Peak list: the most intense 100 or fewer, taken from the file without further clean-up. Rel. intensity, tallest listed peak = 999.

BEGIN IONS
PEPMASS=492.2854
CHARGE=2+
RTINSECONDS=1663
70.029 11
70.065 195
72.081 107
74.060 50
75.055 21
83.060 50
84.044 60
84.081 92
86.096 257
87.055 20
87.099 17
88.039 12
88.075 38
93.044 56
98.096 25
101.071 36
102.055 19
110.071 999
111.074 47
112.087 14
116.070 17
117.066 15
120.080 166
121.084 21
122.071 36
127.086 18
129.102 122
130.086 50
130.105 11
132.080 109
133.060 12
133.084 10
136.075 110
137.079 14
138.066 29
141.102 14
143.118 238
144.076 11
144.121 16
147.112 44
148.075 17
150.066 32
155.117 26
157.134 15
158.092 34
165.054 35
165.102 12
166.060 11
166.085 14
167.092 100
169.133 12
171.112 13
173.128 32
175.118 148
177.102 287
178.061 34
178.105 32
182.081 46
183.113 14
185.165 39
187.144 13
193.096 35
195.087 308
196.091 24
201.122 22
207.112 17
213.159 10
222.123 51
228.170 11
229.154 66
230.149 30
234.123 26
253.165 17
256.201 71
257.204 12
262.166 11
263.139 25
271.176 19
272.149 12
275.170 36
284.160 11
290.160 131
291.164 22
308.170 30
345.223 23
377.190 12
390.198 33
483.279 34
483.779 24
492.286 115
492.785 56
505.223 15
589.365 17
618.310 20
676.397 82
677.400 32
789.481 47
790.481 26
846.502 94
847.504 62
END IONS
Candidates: {"HGLSSTLLR": "high, 99%"}
Calculated monoisotopic mass: 982.5560 Da
Error: +0.3 ppm
Intensity explained: 54%
Backbone bonds with an ion: 5 of 8
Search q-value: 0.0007
Specificity: one end was not made by the enzyme
Ions assigned:
74.06	immonium T
86.10	immonium L/I
87.10	immonium L/I 13C
110.07	immonium H
111.07	immonium H 13C
112.09	immonium R-NH3
143.12	int. GL-CO
144.12	int. GL-CO 13C
158.09	y1-NH3
167.09	a2
171.11	int. GL
173.13	int. LS-CO
175.12	y1
183.11	int. LS-H2O
195.09	b2
196.09	b2 13C
201.12	int. LS
271.18	y2-NH3
290.16	b3-H2O
291.16	b3-H2O 13C
308.17	b3
377.19	b4-H2O
483.28	prec-H2O²⁺
483.78	prec-H2O²⁺ 13C
492.29	prec²⁺
492.79	prec²⁺ 13C
589.37	y5
676.40	y6
677.40	y6 13C
789.48	y7
790.48	y7 13C
846.50	y8
847.50	y8 13C

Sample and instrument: The proteins were cleaved with trypsin. Ions fragmented via HCD.